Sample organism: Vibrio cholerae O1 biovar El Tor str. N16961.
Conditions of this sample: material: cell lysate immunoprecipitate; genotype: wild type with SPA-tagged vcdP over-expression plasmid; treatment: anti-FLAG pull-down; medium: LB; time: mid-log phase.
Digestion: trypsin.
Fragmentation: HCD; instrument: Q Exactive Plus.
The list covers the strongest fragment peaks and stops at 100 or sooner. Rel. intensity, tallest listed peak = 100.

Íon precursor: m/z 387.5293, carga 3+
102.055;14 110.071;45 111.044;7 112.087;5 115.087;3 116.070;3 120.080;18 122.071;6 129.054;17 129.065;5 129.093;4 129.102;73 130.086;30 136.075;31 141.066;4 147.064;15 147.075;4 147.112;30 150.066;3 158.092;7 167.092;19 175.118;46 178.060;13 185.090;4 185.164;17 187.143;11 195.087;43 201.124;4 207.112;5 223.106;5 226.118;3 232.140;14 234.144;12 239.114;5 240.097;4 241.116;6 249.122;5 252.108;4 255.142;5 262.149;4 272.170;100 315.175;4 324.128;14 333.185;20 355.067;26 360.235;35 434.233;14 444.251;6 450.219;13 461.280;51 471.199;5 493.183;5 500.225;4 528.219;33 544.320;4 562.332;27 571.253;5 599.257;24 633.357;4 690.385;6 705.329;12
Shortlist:
1. GHEFGATTGRK - strong, 90%
Explained intensity: 51% | Bond coverage: 8 of 10 | From protein: Adenylosuccinate synthetase (purA, Q9KNX8) | Position in protein: 295-305 | Precursor neutral mass: 1159.566 Da | Residues the ladder does not order: G1-H2, G9-R10
Fragment annotation:
Imm-E	102.055
Imm-H	110.071
Imm-R-NH3	112.087
Imm-F	120.080
GA internal	129.065
y1-H2O	129.102
y1-NH3	130.086
y1	147.112
a2	167.092
b2	195.087
TGR internal	315.175
b3	324.128
y3	360.235
y4-NH3	444.251
y4	461.280
b4	471.199
a5	500.225
b5	528.219
y5-H2O	544.320
y5	562.332
b6	599.257
y6	633.357
y7	690.385